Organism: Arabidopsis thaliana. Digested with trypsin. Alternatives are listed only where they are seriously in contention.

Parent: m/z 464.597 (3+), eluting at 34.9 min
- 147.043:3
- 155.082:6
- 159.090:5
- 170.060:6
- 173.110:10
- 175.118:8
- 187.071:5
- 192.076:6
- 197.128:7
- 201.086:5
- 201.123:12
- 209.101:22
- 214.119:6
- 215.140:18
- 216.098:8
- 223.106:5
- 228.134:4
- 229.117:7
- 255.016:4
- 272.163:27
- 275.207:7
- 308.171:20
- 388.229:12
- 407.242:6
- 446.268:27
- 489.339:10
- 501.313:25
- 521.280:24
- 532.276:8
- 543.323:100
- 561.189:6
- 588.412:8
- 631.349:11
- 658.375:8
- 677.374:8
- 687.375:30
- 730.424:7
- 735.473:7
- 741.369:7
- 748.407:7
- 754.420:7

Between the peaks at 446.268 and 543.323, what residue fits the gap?
The gap is 97.055, which matches proline (P), residue mass 97.053.

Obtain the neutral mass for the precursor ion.
Computed: 1390.769 Da. Method: (m/z − 1.00728) × 3.

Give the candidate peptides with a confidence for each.
#1 AHVVNVGATPGLTR: 0.99

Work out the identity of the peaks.
- 155.082: PG internal
- 175.118: y1+
- 197.128: LT-H2O internal
- 209.101: b2+
- 214.119: VN internal
- 215.140: LT internal
- 228.134: VGA internal
- 272.163: y5++
- 308.171: b3+
- 407.242: b4+
- 446.268: y4+
- 521.280: b5+
- 543.323: y5+
- 677.374: b7+
- 748.407: b8+
- 754.420: y8-H2O+

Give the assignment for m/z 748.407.
What appears at m/z 748.407 is b8+, namely the first 8 residues (AHVVNVGA), charge 1+.